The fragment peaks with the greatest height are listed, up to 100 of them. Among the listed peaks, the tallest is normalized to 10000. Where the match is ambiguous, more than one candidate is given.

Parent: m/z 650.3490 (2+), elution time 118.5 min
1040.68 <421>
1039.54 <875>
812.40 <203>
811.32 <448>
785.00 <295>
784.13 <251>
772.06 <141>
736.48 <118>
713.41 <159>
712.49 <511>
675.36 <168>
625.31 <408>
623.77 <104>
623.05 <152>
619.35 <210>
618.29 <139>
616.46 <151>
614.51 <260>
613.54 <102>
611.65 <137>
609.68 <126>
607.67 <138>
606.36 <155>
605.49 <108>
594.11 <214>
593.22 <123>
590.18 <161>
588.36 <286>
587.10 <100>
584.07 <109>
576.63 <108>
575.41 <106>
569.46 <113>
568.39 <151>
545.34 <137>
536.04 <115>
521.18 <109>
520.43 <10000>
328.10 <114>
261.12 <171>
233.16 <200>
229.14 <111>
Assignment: LFPMVSGFFVR
Certainty: firm, 99%
Mods: none
Calculated monoisotopic mass: 1298.6846 Da
Precursor mass error: -0.8 ppm
Bonds covered: 5 of 10
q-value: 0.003
Observed mass: 1298.683 Da
Order taken from the database: P3-M4, G7-R11
Identified fragments: y5 (625.31), y6 (712.49), y7 (811.32), y9 (1039.54), y9++ (520.43), y10++ (594.11), b5 (588.36), y6 isotope (713.41), y7 isotope (812.40), y9 isotope (1040.68)

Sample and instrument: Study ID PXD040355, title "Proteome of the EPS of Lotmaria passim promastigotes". Sample details: organism: Lotmaria passim; material: extracellular polymeric substances with extracellular vesicles from promastigotes; time: late-log phase; extract: 100,000 x g ultracentrifugation pellet, in-gel trypsin digest. Peptides were generated by digestion with trypsin. The measurements used LTQ Orbitrap Velos as the mass spectrometer and CID for fragmentation. Fragment tolerance: 0.5 m/z.